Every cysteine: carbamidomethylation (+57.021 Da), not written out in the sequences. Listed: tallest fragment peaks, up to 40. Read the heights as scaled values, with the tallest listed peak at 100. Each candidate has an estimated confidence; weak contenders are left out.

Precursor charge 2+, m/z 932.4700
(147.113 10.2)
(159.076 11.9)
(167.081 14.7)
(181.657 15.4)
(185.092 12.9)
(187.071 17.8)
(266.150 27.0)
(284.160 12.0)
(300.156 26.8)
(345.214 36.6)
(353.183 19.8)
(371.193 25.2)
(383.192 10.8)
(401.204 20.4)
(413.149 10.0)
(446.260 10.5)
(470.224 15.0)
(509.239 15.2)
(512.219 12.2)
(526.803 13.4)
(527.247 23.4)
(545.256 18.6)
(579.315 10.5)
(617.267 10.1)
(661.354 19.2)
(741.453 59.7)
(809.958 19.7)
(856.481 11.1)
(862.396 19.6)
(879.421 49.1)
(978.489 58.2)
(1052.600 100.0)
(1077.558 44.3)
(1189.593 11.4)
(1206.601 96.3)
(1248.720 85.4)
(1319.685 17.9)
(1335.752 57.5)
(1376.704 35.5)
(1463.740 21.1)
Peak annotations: 147.113 -> y1 | 159.076 -> a2 | 187.071 -> b2 | 300.156 -> b3 | 345.214 -> y3 | 383.192 -> b4-H2O | 401.204 -> b4 | 446.260 -> y4 | 470.224 -> b5-H2O | 527.247 -> b6-H2O | 545.256 -> b6 | 661.354 -> y6 | 862.396 -> y7-NH3 | 879.421 -> y7 | 978.489 -> y8 | 1077.558 -> y9 | 1206.601 -> y10 | 1319.685 -> y11 | 1376.704 -> y12 | 1463.740 -> y13
Suggested sequence: DAITSGIEVVW[+31.9898]TNTPTK
Estimated probability: 90%
Alternatives: none close
Elemental formula: C81H130N20O30
Calculated monoisotopic mass: 1862.9262 Da
Error: -0.4 ppm
Explained intensity: 51%
Backbone bonds with an ion: 13 of 16
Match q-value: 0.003
Protein: Catalase-peroxidase (katG, P9WIE5)
Position in protein: 311-327
Order taken from the database: D1-A2, T12-N13, P15-T16

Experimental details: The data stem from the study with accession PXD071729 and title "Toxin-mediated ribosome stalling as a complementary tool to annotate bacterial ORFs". Origin (species): Mycobacterium tuberculosis H37Rv. Proteolytic enzyme: trypsin. Acquired on Orbitrap Eclipse.